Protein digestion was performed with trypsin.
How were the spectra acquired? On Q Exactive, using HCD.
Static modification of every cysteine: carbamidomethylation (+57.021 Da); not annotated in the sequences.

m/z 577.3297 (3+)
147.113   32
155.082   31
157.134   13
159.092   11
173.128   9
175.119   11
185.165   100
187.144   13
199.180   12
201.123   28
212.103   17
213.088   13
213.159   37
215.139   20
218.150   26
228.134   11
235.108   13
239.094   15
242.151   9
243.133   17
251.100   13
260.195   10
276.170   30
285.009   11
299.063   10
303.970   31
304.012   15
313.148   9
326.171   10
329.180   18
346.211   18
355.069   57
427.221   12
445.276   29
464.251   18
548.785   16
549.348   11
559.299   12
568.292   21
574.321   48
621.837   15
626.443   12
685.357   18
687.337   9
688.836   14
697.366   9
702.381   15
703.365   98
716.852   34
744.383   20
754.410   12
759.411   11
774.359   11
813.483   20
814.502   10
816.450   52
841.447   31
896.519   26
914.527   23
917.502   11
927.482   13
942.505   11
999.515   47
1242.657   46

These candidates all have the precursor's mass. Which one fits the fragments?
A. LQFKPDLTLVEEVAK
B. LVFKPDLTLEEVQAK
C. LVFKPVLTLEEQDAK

Result: B, LVFKPDLTLEEVQAK.

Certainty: 0.99
Assignments:
147.113  y1+
185.165  a2+
187.144  internal LT-CO
201.123  y2-NH3+
213.088  internal PD
213.159  b2+
215.139  internal LT
218.150  y2+
228.134  internal VQ
243.133  internal LE
276.170  internal FK
326.171  internal PDL
329.180  y3-NH3+
346.211  y3+
427.221  internal PDLT
445.276  y4+
574.321  y5+
621.837  y11++
685.357  y6-H2O+
703.365  y6+
759.411  y13++
813.483  b7+
816.450  y7+
896.519  b8-H2O+
914.527  b8+
917.502  y8+
1242.657  y11+